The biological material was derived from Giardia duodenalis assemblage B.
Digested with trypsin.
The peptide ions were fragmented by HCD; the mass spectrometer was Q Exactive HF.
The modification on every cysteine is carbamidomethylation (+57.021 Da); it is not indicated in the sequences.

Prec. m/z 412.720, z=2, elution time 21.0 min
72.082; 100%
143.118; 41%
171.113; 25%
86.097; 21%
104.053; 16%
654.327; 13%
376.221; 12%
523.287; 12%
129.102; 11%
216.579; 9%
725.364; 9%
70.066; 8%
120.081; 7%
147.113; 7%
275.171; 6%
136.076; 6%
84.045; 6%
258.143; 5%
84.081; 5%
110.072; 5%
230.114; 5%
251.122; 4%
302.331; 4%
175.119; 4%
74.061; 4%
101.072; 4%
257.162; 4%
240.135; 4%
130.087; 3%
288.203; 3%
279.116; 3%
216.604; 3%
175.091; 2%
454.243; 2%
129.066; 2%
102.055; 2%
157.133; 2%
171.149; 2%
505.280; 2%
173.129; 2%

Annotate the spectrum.
72.082: V immonium; 74.061: T immonium; 84.045: Q-NH3 immonium; 84.081: K-NH3 immonium; 101.072: Q immonium; 104.053: M immonium; 120.081: F immonium; 129.102: y1-H2O; 130.087: y1-NH3; 143.118: a2; 147.113: y1; 171.113: b2; 230.114: internal TQ; 251.122: internal MF-CO; 257.162: y2-H2O; 258.143: y2-NH3; 275.171: y2; 279.116: internal MF; 376.221: y3; 505.280: y4-H2O; 523.287: y4; 654.327: y5; 725.364: y6

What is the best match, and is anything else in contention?
VAMFTQK
Assignment confidence: near certain, 99%
Next best: none found

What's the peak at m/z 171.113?
The peak at m/z 171.113 is b2: the first 2 residues (VA), charge 1+.